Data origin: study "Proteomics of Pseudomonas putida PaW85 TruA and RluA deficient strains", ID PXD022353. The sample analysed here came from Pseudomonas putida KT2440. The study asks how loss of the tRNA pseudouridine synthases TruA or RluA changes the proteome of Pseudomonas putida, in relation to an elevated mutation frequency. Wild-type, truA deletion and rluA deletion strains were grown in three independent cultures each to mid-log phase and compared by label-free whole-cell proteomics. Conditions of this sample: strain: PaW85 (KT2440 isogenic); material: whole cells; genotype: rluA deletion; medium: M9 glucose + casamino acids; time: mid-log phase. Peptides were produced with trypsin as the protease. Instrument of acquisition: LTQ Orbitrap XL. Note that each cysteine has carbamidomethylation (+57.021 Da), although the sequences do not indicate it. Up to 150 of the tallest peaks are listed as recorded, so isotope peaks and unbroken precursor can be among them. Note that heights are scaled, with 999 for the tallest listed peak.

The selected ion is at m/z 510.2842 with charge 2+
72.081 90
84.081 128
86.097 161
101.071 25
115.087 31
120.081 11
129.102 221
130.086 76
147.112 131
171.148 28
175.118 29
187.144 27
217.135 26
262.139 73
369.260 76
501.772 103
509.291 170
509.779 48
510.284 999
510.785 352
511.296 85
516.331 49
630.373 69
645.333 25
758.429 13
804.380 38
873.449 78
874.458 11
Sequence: RIVFNQDK
How sure: secure
Modifications: none; Mass error: -2.1 ppm; Intensity explained: 84%; Backbone bonds with an ion: 5 of 7; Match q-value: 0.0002; Source protein: 2-isopropylmalate synthase (leuA, Q88P28); Protein positions: 139-146; Measured neutral mass: 1018.554 Da; Order taken from the database: R1-V3
Explained peaks: 72.08 [imm V] | 84.08 [imm K-17] | 86.10 [imm L/I] | 101.07 [imm Q] | 120.08 [imm F] | 129.10 [y1-18] | 130.09 [y1-17] | 147.11 [y1] | 262.14 [y2] | 369.26 [b3] | 501.77 [precursor-17^2] | 510.28 [precursor^2] | 510.79 [precursor^2 M+1] | 516.33 [b4] | 630.37 [b5] | 758.43 [b6] | 873.45 [b7] | 874.46 [b7 M+1]